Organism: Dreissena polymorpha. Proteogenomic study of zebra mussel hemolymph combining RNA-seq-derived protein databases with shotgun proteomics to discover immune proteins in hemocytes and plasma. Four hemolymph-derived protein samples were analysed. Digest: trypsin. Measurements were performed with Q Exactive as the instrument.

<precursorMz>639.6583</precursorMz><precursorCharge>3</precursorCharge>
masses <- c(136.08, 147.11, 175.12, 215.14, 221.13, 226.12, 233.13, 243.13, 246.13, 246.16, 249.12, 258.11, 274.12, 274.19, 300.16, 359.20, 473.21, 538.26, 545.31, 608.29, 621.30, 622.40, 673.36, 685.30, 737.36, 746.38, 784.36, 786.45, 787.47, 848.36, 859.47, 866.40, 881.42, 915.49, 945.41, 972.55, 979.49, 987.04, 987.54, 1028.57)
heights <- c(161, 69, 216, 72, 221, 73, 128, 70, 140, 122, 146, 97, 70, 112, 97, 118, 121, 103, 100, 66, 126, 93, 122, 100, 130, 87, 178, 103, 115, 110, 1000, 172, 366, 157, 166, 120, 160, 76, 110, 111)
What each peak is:
* 175.12 = y1 +R
* 246.16 = y2 +A
* 538.26 = y4 +YE
* 685.30 = y5 +M[+15.9949]
* 848.36 = y6 +Y
* 945.41 = y7 +P
* 473.21 = y7^2+
* 215.14 = b2 +IT
* 859.47 = b7
* 972.55 = b8 +I
* 621.30 = y5-64
* 784.36 = y6-64
* 881.42 = y7-64
* 136.08 = Imm-Y
Possible identities:
1) ITRPLYDIPYM[+15.9949]YEAR (0.99)
Mods: oxidation on M11
Molecular formula: C88H133N21O25S
Precursor error: +1.5 ppm
Intensity explained: 50%
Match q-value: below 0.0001
Source protein: Staphylococcal nuclease domain-containing protein 1 (DPMN_051193, A0A9D4CJC2)
Residues: 392-406
Protein's organism: Dreissena polymorpha
Order not shown by the fragments: I1-T2, R3-D7, Y12-E13
Probably mixed in: DAIIEAYNDVR (2+), giving y2 274.19, b3 300.16, y6 737.36, y7 866.40, y8 979.49